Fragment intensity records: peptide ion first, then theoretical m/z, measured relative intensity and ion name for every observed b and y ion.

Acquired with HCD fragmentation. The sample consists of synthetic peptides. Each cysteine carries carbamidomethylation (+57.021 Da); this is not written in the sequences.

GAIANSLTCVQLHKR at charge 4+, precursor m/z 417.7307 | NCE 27
[
129.0659:10 b2
175.1190:9 y1
242.1499:7 b3
303.2139:6 y2
313.1870:3 b4
347.8589:5 y8+++
390.7456:10 y6++
440.2728:11 y3
470.7609:32 y7++
514.2620:12 b6
521.2847:100 y8++
553.3569:12 y4
621.3428:16 y10++
678.3643:14 y11++
681.4155:19 y5
713.8828:9 y12++
780.4839:15 y6
940.5145:5 y7
1041.5623:4 y8
]

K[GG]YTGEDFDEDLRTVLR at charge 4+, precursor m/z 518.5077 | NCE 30
[
136.0744:4 immonium Y
175.1190:6 y1
288.2030:1 y2
322.7137:2 y5++
379.2558:42 y6++
404.6772:2 b6++
406.2085:13 b2
421.8946:3 y10+++
436.7693:10 y7++
488.3191:3 y4
501.2906:37 y8++
507.2562:10 b3
558.8040:100 y9++
564.2776:12 b4
632.3383:49 y10++
689.8517:45 y11++
693.3203:9 b5
754.3730:6 y12++
782.8837:15 y13++
808.3472:15 b6
833.4076:2 y14++
]

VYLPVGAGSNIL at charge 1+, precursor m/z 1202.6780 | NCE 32
[
245.1860:4 y2
263.1390:74 b2
359.2289:3 y3
376.2231:23 b3
446.2609:2 y4
473.2758:16 b4
503.2824:3 y5
572.3442:6 b5
574.3195:5 y6
629.3657:8 b6
631.3409:25 y7
700.4028:12 b7
730.4094:5 y8
757.4243:6 b8
827.4622:100 y9
844.4564:5 b9
940.5462:17 y10
958.4993:8 b10
1071.5834:3 b11
]